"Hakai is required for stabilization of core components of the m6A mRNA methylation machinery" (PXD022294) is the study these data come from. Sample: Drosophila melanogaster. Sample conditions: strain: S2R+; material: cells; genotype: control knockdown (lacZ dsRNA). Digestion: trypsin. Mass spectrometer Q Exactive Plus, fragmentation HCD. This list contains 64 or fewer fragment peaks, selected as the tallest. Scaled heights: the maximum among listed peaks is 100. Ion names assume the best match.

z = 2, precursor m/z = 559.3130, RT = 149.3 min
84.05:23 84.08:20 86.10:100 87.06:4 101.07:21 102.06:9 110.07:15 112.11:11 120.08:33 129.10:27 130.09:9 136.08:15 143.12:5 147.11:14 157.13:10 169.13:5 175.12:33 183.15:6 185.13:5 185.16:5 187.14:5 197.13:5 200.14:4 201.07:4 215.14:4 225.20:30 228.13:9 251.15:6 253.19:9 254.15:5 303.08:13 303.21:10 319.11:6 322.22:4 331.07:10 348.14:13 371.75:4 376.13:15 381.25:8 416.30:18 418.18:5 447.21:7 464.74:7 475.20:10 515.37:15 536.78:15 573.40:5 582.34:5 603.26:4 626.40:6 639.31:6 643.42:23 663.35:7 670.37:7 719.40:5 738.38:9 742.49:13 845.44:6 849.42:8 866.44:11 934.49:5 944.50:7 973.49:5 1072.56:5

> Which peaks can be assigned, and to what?
84.05 imm Q-17 | 84.08 imm K-17 | 86.10 imm L/I | 101.07 imm Q | 120.08 imm F | 175.12 y1 | 200.14 int VQ-28 | 201.07 a1 | 228.13 int VQ | 303.21 y2 | 322.22 y5^2 | 348.14 a2 | 371.75 y6^2 | 376.13 b2 | 416.30 y3 | 447.21 a3 | 475.20 b3 | 515.37 y4 | 603.26 b4 | 626.40 y5-17 | 643.42 y5 | 742.49 y6

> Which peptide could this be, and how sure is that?
* C[Nethylmaleimide]FVQVLKR (almost certain)